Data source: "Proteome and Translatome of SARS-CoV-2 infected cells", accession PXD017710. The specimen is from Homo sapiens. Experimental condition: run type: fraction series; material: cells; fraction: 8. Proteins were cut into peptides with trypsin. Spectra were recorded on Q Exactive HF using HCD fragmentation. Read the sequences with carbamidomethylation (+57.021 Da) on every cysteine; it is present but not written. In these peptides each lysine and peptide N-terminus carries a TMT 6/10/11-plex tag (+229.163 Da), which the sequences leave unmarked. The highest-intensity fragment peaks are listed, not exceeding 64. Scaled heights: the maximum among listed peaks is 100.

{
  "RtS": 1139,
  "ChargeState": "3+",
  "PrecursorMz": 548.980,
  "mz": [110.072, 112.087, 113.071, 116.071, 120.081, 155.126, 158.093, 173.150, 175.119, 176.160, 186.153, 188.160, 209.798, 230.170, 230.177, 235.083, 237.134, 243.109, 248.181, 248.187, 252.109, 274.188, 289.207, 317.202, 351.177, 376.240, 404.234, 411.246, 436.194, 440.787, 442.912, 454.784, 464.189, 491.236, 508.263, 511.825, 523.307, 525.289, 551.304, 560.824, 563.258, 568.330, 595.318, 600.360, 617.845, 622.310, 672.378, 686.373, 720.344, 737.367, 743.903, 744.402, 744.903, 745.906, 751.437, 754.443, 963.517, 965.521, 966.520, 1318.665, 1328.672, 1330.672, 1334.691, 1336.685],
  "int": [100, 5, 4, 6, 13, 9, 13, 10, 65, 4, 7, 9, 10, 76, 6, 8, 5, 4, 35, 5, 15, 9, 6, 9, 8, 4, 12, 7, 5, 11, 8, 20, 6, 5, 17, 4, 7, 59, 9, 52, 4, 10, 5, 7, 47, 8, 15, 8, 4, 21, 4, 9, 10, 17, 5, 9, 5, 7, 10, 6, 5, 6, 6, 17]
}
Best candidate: SSFKPDNHVR
Chance of being right: 99%
Modifications: only the fixed ones; Elemental formula: C67[13C]8H119N19[15N]2O20; Calculated monoisotopic mass: 1643.9149 Da; Matched intensity: 67%; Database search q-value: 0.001; Taxon: Homo sapiens
Peak assignments: [(110.072, "immonium H"), (230.170, "tag ion"), (175.119, "y1"), (525.289, "y4"), (560.824, "b6++"), (617.845, "b7++"), (737.367, "y6"), (454.784, "b4++"), (508.263, "y4-NH3"), (252.109, "NH internal"), (120.081, "immonium F"), (158.093, "y1-NH3"), (404.234, "b2"), (317.202, "b1"), (274.188, "y2"), (551.304, "b3"), (351.177, "NHV internal"), (622.310, "y5-H2O"), (686.373, "b8++"), (411.246, "y3"), (523.307, "a3"), (289.207, "a1"), (464.189, "PDNH internal"), (237.134, "HV internal"), (112.087, "immonium R-NH3"), (376.240, "a2"), (563.258, "PDNHV internal"), (720.344, "y6-NH3")]